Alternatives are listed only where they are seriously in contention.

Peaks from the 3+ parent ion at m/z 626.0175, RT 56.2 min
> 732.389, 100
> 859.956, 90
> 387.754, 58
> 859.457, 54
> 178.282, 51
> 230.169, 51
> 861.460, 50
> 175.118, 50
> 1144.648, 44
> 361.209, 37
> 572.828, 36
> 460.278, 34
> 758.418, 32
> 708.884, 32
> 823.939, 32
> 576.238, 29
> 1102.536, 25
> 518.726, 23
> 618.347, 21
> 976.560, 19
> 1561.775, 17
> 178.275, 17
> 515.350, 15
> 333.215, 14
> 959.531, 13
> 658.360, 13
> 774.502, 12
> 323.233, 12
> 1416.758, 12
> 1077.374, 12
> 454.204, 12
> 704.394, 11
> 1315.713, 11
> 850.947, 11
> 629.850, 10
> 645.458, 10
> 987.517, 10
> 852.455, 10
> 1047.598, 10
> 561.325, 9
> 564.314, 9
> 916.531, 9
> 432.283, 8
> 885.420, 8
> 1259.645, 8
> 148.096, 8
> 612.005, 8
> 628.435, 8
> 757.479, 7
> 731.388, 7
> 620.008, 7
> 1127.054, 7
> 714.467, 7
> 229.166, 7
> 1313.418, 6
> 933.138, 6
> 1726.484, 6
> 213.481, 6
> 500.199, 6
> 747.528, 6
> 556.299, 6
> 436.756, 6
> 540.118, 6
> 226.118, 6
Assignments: y1 at 175.118, cleaved tag at 230.169, y3(2+) at 323.233, a1 at 333.215, b1 at 361.209, y4(2+) at 387.754, a2 at 432.283, y5-17(2+) at 436.756, b2 at 460.278, PASDE internal at 500.199, y2-17 at 515.350, b3 at 561.325, y8-17(2+) at 564.314, y8(2+) at 572.828, b4 at 618.347, p-18(3+) at 620.008, y3-17 at 628.435, y9(2+) at 629.850, y3 at 645.458, y10(2+) at 658.360, a5 at 704.394, y11(2+) at 708.884, b5 at 732.389, y4-17 at 757.479, y12(2+) at 758.418, y4 at 774.502, y6-17 at 959.531, y6 at 976.560, b8 at 987.517, y7 at 1047.598, b9 at 1102.536, y8 at 1144.648, y10 at 1315.713, y11 at 1416.758
Best candidate: [TMT6plex]-MVTGNPASDEIK[TMT6plex]R
Conf.: 0.99
Next best: n/a
Modifications: a TMT 6/10/11-plex tag on the N-terminus and a TMT 6/10/11-plex tag on K12
Calculated monoisotopic mass: 1875.0290 Da
Precursor error: +0.9 ppm
Bond coverage: 11 of 12
Precursor neutral mass: 1875.031 Da
Residues whose order the peaks leave open: I11-K12

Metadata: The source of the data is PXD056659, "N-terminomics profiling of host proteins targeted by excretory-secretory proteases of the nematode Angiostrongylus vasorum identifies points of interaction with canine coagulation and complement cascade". The study's record names Canis lupus familiaris and Angiostrongylus vasorum. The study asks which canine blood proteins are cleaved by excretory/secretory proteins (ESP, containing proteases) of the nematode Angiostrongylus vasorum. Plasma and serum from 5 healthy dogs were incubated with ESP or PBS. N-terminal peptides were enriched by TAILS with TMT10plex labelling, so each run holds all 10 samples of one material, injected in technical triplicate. Experimental condition: material: plasma (citrate); health: healthy; tmt channels: Angiostrongylus vasorum ESP-treated and PBS control, 5 dogs each; extract: post-polymer N-terminal peptides (TAILS). Proteins were proteolysed with trypsin. How were the spectra acquired? On Orbitrap Fusion Lumos, using HCD.